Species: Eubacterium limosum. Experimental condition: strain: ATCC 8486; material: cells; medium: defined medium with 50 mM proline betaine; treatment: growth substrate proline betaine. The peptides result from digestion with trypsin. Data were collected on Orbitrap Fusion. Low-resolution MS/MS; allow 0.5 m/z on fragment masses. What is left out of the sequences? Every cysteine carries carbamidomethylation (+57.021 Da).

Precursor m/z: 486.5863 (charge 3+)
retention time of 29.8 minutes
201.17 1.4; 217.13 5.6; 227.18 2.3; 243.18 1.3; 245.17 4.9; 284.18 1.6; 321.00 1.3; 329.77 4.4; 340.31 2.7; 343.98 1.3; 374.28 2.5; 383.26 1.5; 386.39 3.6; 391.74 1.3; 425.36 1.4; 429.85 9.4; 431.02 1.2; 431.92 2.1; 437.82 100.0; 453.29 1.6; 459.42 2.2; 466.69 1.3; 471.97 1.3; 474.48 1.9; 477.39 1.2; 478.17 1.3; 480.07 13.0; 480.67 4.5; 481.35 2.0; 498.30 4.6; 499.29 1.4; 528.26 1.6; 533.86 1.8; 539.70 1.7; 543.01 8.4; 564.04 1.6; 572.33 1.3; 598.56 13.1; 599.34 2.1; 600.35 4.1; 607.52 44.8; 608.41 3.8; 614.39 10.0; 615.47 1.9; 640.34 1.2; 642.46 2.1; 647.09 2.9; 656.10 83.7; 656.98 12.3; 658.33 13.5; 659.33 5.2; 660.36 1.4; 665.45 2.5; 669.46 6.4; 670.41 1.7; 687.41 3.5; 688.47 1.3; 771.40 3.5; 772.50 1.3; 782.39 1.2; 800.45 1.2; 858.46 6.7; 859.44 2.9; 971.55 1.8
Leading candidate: FPEIISLCDVHK - 0.99
Calculated mass: 1456.7384 Da
Error: -0.9 ppm
Matched intensity: 77%
Backbone bonds with an ion: 7 of 11
Stretches of unproven order: D9-K12
Annotated peaks: y4 (498.30), y5 (658.33), y5^2 (329.77), y6 (771.40), y6^2 (386.39), y7 (858.46), y7^2 (429.85), y9^2 (543.01), y10^2 (607.52), y11^2 (656.10), y11^3 (437.82), b2 (245.17), b3 (374.28), b5 (600.35), b6 (687.41), y10-H2O^2 (598.56), b2-H2O (227.18), b6-H2O (669.46), a2 (217.13), y4 13C (499.29), y5 13C (659.33), b6-H2O 13C (670.41), b6 13C (688.47), y6 13C (772.50), y7 13C (859.44)